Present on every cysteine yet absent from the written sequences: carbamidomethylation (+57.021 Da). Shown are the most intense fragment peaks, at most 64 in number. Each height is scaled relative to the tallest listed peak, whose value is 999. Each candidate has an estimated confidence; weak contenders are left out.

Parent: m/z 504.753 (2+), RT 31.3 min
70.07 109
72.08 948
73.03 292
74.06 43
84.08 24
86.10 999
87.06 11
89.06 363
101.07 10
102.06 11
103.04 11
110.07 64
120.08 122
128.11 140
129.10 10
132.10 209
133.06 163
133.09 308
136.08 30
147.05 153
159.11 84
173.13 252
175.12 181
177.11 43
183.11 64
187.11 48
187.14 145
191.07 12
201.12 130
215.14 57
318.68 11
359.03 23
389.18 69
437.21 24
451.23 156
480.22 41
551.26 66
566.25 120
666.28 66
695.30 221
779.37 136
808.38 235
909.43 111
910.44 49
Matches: {"VTLEDFER": "secure, 99%"}
Mods: none
Bonds covered: 6 of 7
Annotated peaks: 72.08 V immonium; 74.06 T immonium; 86.10 L/I immonium; 102.06 E immonium; 120.08 F immonium; 173.13 a(2); 175.12 y(1); 183.11 b(2)-H2O; 187.14 int. TL-CO; 201.12 b(2); 215.14 int. TL; 451.23 y(3); 566.25 y(4); 695.30 y(5); 808.38 y(6); 909.43 y(7)

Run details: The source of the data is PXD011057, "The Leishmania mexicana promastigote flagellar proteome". Source species: Leishmania mexicana MHOM/GT/2001/U1103. The study defines the protein composition of the Leishmania mexicana promastigote flagellum. Promastigotes were deflagellated by calcium shock and mechanical shearing; isolated flagella and deflagellated cell bodies were each split into detergent-soluble and detergent-insoluble fractions, and the four fractions were compared by label-free spectral index quantitation (SINQ) to find proteins enriched in each. Calcium shock and shearing, sucrose gradient centrifugation, 1% octylglucoside soluble/insoluble split; SDS-PAGE lanes cut into eight gel slices, TCEP/iodoacetamide, PNGase F deglycosylation, trypsin digestion, C18 desalting; Ultimate 3000 RSLCnano coupled to Q Exactive Orbitrap. The sample: run type: fraction series; time: promastigote stage; material: deflagellated cell bodies; extract: detergent-soluble (1% octylglucoside supernatant); fraction: gel slice 3. For digestion, trypsin was used. Instrument of acquisition: Q Exactive.